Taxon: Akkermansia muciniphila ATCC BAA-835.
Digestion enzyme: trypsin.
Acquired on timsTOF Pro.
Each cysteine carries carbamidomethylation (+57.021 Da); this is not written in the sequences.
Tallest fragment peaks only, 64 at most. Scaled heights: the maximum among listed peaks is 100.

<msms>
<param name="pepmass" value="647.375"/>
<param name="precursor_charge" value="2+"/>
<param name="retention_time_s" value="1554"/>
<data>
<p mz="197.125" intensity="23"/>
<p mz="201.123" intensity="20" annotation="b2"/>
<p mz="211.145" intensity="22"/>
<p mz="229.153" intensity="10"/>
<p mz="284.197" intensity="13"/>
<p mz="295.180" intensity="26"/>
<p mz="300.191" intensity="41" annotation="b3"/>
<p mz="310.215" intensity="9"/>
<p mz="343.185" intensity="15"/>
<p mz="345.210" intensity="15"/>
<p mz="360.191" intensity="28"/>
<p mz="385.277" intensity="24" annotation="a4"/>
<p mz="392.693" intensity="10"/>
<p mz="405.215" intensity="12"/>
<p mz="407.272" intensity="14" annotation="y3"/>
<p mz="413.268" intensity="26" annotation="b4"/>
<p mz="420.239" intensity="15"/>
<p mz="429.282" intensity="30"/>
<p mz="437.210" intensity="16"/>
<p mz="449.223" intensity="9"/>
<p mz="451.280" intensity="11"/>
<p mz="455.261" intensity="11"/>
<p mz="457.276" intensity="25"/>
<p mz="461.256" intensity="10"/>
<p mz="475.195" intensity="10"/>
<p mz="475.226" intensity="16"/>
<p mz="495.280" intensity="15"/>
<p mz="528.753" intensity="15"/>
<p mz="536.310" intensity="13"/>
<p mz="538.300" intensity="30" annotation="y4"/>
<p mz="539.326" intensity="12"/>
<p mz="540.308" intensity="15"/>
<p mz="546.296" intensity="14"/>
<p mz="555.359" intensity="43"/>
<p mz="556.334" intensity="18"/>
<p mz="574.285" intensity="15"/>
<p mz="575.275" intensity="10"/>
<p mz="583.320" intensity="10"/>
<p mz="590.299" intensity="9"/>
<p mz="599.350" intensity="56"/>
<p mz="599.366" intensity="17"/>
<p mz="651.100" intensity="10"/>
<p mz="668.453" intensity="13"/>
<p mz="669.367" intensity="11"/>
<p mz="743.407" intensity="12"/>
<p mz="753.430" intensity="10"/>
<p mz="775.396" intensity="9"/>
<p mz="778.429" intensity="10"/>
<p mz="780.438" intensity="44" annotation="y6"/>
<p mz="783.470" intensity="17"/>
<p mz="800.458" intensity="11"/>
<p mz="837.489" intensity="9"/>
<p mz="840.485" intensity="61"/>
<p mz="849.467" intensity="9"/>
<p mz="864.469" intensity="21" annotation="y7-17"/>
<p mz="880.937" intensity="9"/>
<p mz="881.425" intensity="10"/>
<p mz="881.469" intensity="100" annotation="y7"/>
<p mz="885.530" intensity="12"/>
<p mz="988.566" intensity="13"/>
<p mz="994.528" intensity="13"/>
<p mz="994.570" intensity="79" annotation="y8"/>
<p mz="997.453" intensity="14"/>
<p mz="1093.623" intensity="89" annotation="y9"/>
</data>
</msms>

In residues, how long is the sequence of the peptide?
Length: 11 residues.

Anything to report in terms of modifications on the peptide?
Negative.

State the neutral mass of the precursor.
1292.735 Da, where the mass equals 2 times (m/z − 1.00728).

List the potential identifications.
TVVLTELMIFK (very strong)

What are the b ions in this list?
b2, b3 and b4.

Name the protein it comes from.
Uncharacterized protein (Amuc_0174, B2ULX4), residues 265 to 275.